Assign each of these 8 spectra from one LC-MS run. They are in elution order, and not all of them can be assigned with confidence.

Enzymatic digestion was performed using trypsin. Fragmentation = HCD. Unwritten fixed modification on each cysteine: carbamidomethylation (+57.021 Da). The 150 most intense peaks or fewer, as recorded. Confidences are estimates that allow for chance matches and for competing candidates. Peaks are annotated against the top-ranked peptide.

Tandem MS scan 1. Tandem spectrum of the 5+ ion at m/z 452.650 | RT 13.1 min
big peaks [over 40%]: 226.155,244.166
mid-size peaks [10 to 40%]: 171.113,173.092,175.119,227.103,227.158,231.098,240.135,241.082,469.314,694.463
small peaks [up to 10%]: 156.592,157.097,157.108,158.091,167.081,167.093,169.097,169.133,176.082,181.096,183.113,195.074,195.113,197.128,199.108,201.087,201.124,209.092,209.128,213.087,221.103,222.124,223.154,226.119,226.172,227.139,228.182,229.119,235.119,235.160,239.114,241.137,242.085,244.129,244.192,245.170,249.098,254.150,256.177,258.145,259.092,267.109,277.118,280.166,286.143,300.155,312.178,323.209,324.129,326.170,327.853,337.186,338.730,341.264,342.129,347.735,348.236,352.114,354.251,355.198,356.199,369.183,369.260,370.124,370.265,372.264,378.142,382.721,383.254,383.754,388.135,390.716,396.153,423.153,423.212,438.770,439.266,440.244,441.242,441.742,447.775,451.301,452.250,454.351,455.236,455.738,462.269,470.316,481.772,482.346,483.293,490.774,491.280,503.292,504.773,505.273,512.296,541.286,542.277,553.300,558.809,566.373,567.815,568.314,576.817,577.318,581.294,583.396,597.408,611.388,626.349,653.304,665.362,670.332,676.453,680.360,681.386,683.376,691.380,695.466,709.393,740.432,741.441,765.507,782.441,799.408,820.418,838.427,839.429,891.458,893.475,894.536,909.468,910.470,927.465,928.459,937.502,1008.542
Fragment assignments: y4(3+) at 157.108, b2 at 171.113, y2-18 at 226.155, y2-17 at 227.139, y4(2+) at 235.160, y2 at 244.166, y2 iso1 at 245.170, b5-18(2+) at 254.150, b3 at 300.155, internal PKP at 323.209, internal PEV at 326.170, internal EKP-18 at 337.186, y6(2+) at 347.735, y6(2+) iso1 at 348.236, y3-18 at 354.251, internal EKP at 355.198, internal EKP iso1 at 356.199, internal EEE-18 at 370.124, y3 at 372.264, b7-18(2+) at 382.721, y7(2+) at 383.254, y7(2+) iso1 at 383.754, internal EEE at 388.135, y8-18(2+) at 438.770, y8(2+) at 447.775, y4-18 at 451.301, internal PKEP at 452.250, y4 at 469.314, y4 iso1 at 470.316, internal EKPK at 483.293, y9-18(2+) at 503.292, b9(2+) at 504.773, b9(2+) iso1 at 505.273, y9(2+) at 512.296, y10-18(2+) at 567.815, y10-18(2+) iso1 at 568.314, y10(2+) at 576.817, y10(2+) iso1 at 577.318, internal PKEPE at 581.294, y5 at 597.408, y11(2+) at 626.349, internal PKEPEV at 680.360, y6 at 694.463, y6 iso1 at 695.466, b7 at 782.441, y8 at 894.536, b9 at 1008.542
ID: VAEKPKEPEVEEEAPKPKPK
Chance of being right: 99%

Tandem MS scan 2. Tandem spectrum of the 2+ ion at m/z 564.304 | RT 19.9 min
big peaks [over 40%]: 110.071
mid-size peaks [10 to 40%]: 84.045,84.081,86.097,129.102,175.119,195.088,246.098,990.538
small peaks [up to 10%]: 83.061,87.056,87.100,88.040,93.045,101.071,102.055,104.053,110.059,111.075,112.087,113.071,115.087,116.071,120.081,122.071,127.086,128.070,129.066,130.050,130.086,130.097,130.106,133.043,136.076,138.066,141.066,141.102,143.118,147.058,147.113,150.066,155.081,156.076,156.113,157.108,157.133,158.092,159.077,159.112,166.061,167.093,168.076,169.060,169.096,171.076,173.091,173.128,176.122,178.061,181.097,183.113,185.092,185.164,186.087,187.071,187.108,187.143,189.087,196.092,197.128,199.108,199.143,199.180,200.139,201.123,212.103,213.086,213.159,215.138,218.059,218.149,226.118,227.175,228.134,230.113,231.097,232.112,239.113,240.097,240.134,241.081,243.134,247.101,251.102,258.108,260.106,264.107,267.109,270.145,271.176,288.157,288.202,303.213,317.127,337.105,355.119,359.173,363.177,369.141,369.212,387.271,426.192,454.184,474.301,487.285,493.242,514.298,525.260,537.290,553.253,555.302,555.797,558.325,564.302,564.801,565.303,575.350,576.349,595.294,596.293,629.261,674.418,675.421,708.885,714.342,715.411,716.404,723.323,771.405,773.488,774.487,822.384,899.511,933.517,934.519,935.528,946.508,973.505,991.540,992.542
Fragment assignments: Imm-L/I at 86.097, Imm-L/I iso1 at 87.100, Imm-H at 110.071, Imm-H iso1 at 111.075, Imm-R-17 at 112.087, Imm-C(cam) at 133.043, y1-18 at 157.108, y1-17 at 158.092, internal SV-28 at 159.112, a2 at 167.093, internal SV-18 at 169.096, internal TS-18 at 171.076, internal VT-28 at 173.128, y1 at 175.119, y1 iso1 at 176.122, internal VT-18 at 183.113, internal VL-28 at 185.164, internal SV at 187.108, internal TS at 189.087, b2 at 195.088, b2 iso1 at 196.092, internal VV at 199.143, internal VT at 201.123, internal VL at 213.159, internal GC at 218.059, internal CV-28 at 232.112, internal CV at 260.106, internal VTS-18 at 270.145, y2-17 at 271.176, internal VTS at 288.157, y2 at 288.202, internal GCV at 317.127, b3-18 at 337.105, b3 at 355.119, internal CVV at 359.173, y3 at 387.271, a4 at 426.192, b4 at 454.184, y4 at 474.301, a5 at 525.260, b5 at 553.253, precursor-18(2+) at 555.302, y5-17 at 558.325, precursor(2+) at 564.302, precursor(2+) iso1 at 564.801, precursor(2+) iso2 at 565.303, y5 at 575.350, y5 iso1 at 576.349, y6 at 674.418, y6 iso1 at 675.421, b7-18 at 723.323, y7 at 773.488, y7 iso1 at 774.487, b8-18 at 822.384, y8 at 933.517, y8 iso1 at 934.519, y8 iso2 at 935.528, y9-17 at 973.505, y9 at 990.538, y9 iso1 at 991.540, y9 iso2 at 992.542
ID: HGCVVTSVLR
Chance of being right: 99%

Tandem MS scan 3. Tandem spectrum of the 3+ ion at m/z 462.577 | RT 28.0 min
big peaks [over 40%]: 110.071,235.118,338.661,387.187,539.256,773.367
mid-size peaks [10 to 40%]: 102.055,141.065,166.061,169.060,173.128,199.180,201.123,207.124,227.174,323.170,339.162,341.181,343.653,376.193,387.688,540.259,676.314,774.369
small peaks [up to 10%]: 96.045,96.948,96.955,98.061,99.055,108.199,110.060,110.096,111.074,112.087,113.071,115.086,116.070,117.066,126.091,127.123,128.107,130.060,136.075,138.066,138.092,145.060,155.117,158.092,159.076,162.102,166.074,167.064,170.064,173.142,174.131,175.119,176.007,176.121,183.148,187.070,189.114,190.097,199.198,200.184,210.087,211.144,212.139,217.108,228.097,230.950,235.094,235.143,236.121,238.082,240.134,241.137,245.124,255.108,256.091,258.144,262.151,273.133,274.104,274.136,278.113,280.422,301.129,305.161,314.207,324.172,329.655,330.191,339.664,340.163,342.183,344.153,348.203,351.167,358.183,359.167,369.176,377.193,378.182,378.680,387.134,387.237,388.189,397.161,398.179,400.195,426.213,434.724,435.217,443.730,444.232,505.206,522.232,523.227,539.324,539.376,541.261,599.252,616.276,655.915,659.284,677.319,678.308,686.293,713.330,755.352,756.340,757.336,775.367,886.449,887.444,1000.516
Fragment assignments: a1 at 102.055, Imm-H at 110.071, Imm-H iso1 at 111.074, Imm-R-17 at 112.087, internal GS-28 at 117.066, Imm-Y at 136.075, internal GS at 145.060, y1-17 at 158.092, a2 at 159.076, b2-18 at 169.060, b2-18 iso1 at 170.064, internal SL-28 at 173.128, internal SL-28 iso1 at 174.131, y1 at 175.119, y1 iso1 at 176.121, internal LP-28 at 183.148, b2 at 187.070, internal LL-28 at 199.180, internal LL-28 iso1 at 200.184, internal SL at 201.123, internal PH-28 at 207.124, internal LP at 211.144, internal LL at 227.174, internal PH at 235.118, internal PH iso1 at 236.121, internal GSL-18 at 240.134, internal GSL-18 iso1 at 241.137, y2-17 at 245.124, b3-18 at 256.091, internal GSL at 258.144, y2 at 262.151, internal HY-28 at 273.133, b3 at 274.104, internal HY-28 iso1 at 274.136, internal YN at 278.113, internal HY at 301.129, internal SLL at 314.207, y5-18(2+) at 329.655, y5(2+) at 338.661, y5(2+) iso1 at 339.162, y5(2+) iso2 at 339.664, y5(2+) iso3 at 340.163, internal LPH at 348.203, y3-18 at 358.183, y3-17 at 359.167, b4-18 at 369.176, y3 at 376.193, y3 iso1 at 377.193, y6-18(2+) at 378.182, y6-18(2+) iso1 at 378.680, b4 at 387.187, b4 iso1 at 388.189, internal PHY at 398.179, y7-18(2+) at 434.724, y7-17(2+) at 435.217, y7(2+) at 443.730, y7(2+) iso1 at 444.232, y4-17 at 522.232, y4 at 539.256, y4 iso1 at 540.259, y4 iso2 at 541.261, internal PHYNS at 599.252, y5-17 at 659.284, y5 at 676.314, y5 iso1 at 677.319, y6-18 at 755.352, y6-17 at 756.340, y6-17 iso1 at 757.336, y6 at 773.367, y6 iso1 at 774.369, y6 iso2 at 775.367, y7 at 886.449, y7 iso1 at 887.444
ID: EGSLLLPHYNSR
Chance of being right: 50%
Other candidates: EGSILLPHYNSR (50%)
The sequence fits with Ile and with Leu.

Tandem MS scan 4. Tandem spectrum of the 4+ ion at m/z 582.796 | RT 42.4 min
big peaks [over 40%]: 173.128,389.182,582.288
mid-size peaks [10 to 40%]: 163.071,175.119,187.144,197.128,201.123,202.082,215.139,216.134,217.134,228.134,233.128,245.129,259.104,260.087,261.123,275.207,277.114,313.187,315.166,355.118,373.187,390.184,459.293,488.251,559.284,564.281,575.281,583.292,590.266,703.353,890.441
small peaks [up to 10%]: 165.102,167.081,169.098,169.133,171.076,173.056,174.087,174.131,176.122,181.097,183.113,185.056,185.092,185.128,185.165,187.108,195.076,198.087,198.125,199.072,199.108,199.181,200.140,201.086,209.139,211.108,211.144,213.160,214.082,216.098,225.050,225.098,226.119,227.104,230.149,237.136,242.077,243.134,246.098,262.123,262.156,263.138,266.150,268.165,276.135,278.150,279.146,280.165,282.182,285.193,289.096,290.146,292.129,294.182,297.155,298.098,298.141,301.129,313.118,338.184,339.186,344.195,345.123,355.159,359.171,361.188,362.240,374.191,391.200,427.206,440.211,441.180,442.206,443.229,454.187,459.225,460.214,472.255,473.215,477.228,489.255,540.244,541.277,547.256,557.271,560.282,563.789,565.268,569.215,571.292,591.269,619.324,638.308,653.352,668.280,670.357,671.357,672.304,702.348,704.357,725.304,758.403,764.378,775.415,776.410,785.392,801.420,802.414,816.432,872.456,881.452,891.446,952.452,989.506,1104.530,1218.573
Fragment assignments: a2 at 169.133, b2 at 197.128, y4(2+) at 230.149, y2 at 275.207, b3 at 344.195, y3 at 362.240, y4 at 459.293, b4 at 472.255, b5-18 at 541.277, b5 at 559.284, b5 iso1 at 560.282, y10(2+) at 563.789, y5 at 619.324, y12(2+) at 672.304, y14(2+) at 764.378, y7 at 775.415, b7 at 801.420, b8 at 872.456, y8 at 890.441, y8 iso1 at 891.446, y9 at 989.506
ID: VPFQSLEALGCHVDGVCPSKK
Chance of being right: 90%

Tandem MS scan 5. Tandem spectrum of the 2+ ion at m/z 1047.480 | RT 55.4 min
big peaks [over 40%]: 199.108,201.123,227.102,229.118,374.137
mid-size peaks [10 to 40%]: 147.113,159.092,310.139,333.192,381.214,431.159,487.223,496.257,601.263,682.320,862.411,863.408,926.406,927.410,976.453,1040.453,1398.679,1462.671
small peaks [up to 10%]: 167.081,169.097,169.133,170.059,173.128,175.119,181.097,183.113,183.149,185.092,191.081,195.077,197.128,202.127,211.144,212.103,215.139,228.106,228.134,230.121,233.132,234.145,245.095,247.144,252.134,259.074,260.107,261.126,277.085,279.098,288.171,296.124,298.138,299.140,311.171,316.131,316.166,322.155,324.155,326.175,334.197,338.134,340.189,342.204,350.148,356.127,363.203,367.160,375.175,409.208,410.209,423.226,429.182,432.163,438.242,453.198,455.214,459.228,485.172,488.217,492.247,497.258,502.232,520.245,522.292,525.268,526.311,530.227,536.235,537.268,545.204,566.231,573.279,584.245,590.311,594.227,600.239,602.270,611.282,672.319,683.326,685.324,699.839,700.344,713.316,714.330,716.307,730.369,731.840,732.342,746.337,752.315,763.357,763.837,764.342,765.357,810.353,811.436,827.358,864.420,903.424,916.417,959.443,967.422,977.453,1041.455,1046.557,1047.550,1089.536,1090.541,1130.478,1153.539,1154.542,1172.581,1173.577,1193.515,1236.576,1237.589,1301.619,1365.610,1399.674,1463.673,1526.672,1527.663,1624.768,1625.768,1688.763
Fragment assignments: y1 at 147.113, Imm-W at 159.092, a2 at 201.123, a2 iso1 at 202.127, b2 at 229.118, b2 iso1 at 230.121, internal PM(+15.99)A at 316.131, y2-17 at 316.166, internal PEP at 324.155, y2 at 333.192, y2 iso1 at 334.197, internal EIP at 340.189, b3 at 342.204, internal PEM(+15.99)-18 at 356.127, internal PEM(+15.99) at 374.137, internal PM(+15.99)AD at 431.159, internal PM(+15.99)AD iso1 at 432.163, internal PEPE at 453.198, internal PEM(+15.99)I at 487.223, y3 at 496.257, y3 iso1 at 497.258, internal PM(+15.99)ADY at 594.227, internal PEM(+15.99)IN at 601.263, internal PEM(+15.99)IN iso1 at 602.270, y4 at 611.282, y5 at 682.320, y5 iso1 at 683.326, internal PEPEM(+15.99)I at 713.316, y12-64(2+) at 731.840, y12-64(2+) iso1 at 732.342, y12(2+) at 763.837, y12(2+) iso1 at 764.342, y6-64 at 765.357, y7-64 at 862.411, y7-64 iso1 at 863.408, y7 at 926.406, y7 iso1 at 927.410, y8-64 at 976.453, y8-64 iso1 at 977.453, y8 at 1040.453, y8 iso1 at 1041.455, y9-64 at 1089.536, y9-64 iso1 at 1090.541, y9 at 1153.539, y9 iso1 at 1154.542, y10-64 at 1236.576, y10-64 iso1 at 1237.589, y11-64 at 1365.610, y12-64 at 1462.671, y12-64 iso1 at 1463.673, y12 at 1526.672, y12 iso1 at 1527.663, y14-64 at 1688.763
ID: VEIPEPEM(+15.99)INPM(+15.99)ADYWK
Chance of being right: 99%

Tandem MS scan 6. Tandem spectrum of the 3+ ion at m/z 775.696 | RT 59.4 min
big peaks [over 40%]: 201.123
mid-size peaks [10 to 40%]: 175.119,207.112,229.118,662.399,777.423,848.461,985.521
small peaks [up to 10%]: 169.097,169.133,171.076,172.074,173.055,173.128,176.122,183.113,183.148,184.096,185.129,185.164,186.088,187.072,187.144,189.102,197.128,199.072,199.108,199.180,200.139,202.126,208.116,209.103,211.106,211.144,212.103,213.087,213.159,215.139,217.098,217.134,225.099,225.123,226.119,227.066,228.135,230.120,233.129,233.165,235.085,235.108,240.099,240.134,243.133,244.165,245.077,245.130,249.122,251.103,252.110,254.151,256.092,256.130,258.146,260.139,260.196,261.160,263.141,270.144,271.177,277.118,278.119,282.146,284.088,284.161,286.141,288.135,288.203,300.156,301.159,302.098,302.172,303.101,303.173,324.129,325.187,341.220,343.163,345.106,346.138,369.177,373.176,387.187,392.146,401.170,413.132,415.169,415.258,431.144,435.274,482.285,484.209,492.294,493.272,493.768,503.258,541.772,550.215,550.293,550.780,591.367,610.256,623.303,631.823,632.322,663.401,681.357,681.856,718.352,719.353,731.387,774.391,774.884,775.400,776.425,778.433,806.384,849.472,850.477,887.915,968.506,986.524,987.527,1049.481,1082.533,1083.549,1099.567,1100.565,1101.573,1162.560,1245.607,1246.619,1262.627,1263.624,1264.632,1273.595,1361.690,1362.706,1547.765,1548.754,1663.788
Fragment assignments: internal DG at 173.055, y1 at 175.119, y1 iso1 at 176.122, internal IA at 185.129, internal GE at 187.072, a2 at 201.123, a2 iso1 at 202.126, internal SF-28 at 207.112, internal SF-28 iso1 at 208.116, internal HA at 209.103, b2-18 at 211.106, internal SF-18 at 217.098, internal ED-18 at 227.066, internal AVG at 228.135, b2 at 229.118, b2 iso1 at 230.120, internal FI-28 at 233.165, internal SF at 235.108, internal ED at 245.077, internal FE-28 at 249.122, internal NH at 252.110, internal FI at 261.160, internal VY at 263.141, y2-17 at 271.177, internal FE at 277.118, internal FE iso1 at 278.119, b3-18 at 282.146, internal EDG-18 at 284.088, internal GEV at 286.141, y2 at 288.203, b3 at 300.156, b3 iso1 at 301.159, internal EDG at 302.098, internal EDG iso1 at 303.101, internal HAD at 324.129, internal DAVG at 343.163, b4-18 at 369.177, b4 at 387.187, internal FED at 392.146, internal EDGE at 431.144, y3 at 435.274, y4 at 492.294, y9(2+) at 493.272, y10-17(2+) at 541.772, y10(2+) at 550.293, y5 at 591.367, y11-17(2+) at 623.303, y11(2+) at 631.823, y11(2+) iso1 at 632.322, y6 at 662.399, y6 iso1 at 663.401, y12(2+) at 681.357, y12(2+) iso1 at 681.856, y7 at 777.423, y7 iso1 at 778.433, y8 at 848.461, y16-17(2+) at 887.915, y9-17 at 968.506, y9 at 985.521, y9 iso1 at 986.524, y9 iso2 at 987.527, y10-17 at 1082.533, y10 at 1099.567, y10 iso1 at 1100.565, y10 iso2 at 1101.573, y11-17 at 1245.607, y11-17 iso1 at 1246.619, y11 at 1262.627, y11 iso1 at 1263.624, y11 iso2 at 1264.632, y12 at 1361.690, y14 at 1547.765
ID: DIASFEDGEVYNHADAVGFIR
Chance of being right: 99%

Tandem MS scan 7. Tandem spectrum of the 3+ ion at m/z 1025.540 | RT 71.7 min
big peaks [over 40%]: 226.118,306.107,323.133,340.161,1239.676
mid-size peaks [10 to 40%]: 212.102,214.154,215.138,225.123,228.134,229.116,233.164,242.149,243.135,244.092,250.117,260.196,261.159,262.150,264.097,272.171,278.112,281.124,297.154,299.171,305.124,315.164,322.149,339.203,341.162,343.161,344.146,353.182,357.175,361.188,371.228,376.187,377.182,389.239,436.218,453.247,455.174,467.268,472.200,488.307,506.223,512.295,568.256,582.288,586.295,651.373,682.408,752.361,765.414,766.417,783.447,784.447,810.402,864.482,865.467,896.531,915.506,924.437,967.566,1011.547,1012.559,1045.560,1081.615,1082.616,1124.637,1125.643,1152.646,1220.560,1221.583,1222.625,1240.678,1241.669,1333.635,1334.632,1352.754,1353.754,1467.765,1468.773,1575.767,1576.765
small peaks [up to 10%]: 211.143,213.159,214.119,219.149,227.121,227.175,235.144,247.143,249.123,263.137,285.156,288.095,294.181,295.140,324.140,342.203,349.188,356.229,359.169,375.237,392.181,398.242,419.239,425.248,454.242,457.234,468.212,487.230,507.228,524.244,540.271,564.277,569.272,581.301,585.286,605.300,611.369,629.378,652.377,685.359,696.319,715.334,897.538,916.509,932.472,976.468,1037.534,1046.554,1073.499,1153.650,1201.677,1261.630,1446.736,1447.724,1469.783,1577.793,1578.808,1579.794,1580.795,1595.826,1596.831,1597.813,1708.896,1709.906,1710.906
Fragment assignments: y2 at 262.150, b3-18 at 297.154, b3 at 315.164, y3 at 375.237, y4 at 512.295, b6-18 at 582.288, y5 at 611.369, y6 at 682.408, y7 at 783.447, y7 iso1 at 784.447, y8 at 896.531, y8 iso1 at 897.538, y9 at 967.566, b10 at 1073.499, y10 at 1081.615, y10 iso1 at 1082.616, y11 at 1152.646, y11 iso1 at 1153.650, b11 at 1220.560, y12 at 1239.676, y12 iso1 at 1240.678, b12 at 1333.635, b12 iso1 at 1334.632, y13 at 1352.754, y13 iso1 at 1353.754, b13 at 1446.736, b14 at 1575.767, b14 iso1 at 1576.765
ID: NSIDAVSDRDFLLEFLSANAITAVHLSR
Chance of being right: 99%
Likely co-fragmented peptide: NPQLQDLDIFVNYVEIK [z=2] - b2 at 212.102, y2 at 260.196, b3 at 340.161, y3 at 389.239, b4 at 453.247, y4 at 488.307, b5 at 581.301, y5 at 651.373, y6 at 765.414, y7 at 864.482, b8 at 924.437, y8 at 1011.547, y9 at 1124.637, y12 at 1467.765, y13 at 1595.826

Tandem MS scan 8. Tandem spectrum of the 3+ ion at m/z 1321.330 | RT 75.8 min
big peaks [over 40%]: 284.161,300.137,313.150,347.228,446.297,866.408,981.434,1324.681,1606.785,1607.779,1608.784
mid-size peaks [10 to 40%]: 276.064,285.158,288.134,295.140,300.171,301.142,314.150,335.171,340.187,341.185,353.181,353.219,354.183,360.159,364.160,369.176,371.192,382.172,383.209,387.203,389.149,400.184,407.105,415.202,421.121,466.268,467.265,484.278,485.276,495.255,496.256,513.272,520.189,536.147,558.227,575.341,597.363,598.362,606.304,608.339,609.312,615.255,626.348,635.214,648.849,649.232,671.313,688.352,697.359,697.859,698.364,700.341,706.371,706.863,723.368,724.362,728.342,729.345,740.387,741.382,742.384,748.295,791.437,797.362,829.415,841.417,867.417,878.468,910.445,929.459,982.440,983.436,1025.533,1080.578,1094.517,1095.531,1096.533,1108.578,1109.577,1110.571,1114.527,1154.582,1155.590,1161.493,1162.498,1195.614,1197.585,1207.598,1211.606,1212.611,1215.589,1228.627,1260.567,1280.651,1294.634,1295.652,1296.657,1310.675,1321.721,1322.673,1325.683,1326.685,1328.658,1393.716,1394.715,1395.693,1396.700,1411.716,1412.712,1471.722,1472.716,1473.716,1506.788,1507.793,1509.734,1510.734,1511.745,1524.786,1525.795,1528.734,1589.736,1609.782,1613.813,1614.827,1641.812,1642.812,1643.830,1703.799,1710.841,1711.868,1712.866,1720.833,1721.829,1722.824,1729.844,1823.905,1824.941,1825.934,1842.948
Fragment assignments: internal SVP at 284.161, internal PNT-18 at 295.140, b3-18 at 300.137, b3-18 iso1 at 301.142, internal PNT at 313.150, internal PNT iso1 at 314.150, y3 at 347.228, internal MEV at 360.159, internal PVSS at 371.192, a4 at 387.203, internal LDC at 389.149, internal PNTS at 400.184, internal DCM at 407.105, b4 at 415.202, internal CME at 421.121, y4 at 446.297, internal PVSSI at 484.278, internal LDCM at 520.189, internal DCME at 536.147, y5 at 575.341, internal PVSSII at 597.363, internal PVSSII iso1 at 598.362, internal PNTSLL at 626.348, y6 at 706.371, y7 at 866.408, y7 iso1 at 867.417, y8 at 981.434, y8 iso1 at 982.440, y8 iso2 at 983.436, a11 at 1080.578, y9 at 1094.517, b11 at 1108.578, b11 iso1 at 1109.577, b11 iso2 at 1110.571, b12 at 1195.614, y10 at 1207.598, y11 at 1294.634, y23(2+) at 1310.675, b13-18 at 1324.681, b13-18 iso1 at 1325.683, b13-18 iso2 at 1326.685, y12 at 1395.693, y12 iso1 at 1396.700, b14 at 1471.722, b14 iso1 at 1472.716, b14 iso2 at 1473.716, y13 at 1509.734, b15-18 at 1510.734, b15-18 iso1 at 1511.745, b15 at 1528.734, y14-17 at 1589.736, y14 at 1606.785, y14 iso1 at 1607.779, y14 iso2 at 1608.784, y14 iso3 at 1609.782, b16 at 1641.812, b16 iso1 at 1642.812, b16 iso2 at 1643.830, y15-17 at 1703.799, b17-18 at 1710.841, y15 at 1720.833, y15 iso1 at 1721.829, y15 iso2 at 1722.824, b18-18 at 1823.905
ID: MSVPVSSIIGHSFEGLSLWTLNPNTSLLDCMEVLSK
Chance of being right: 90%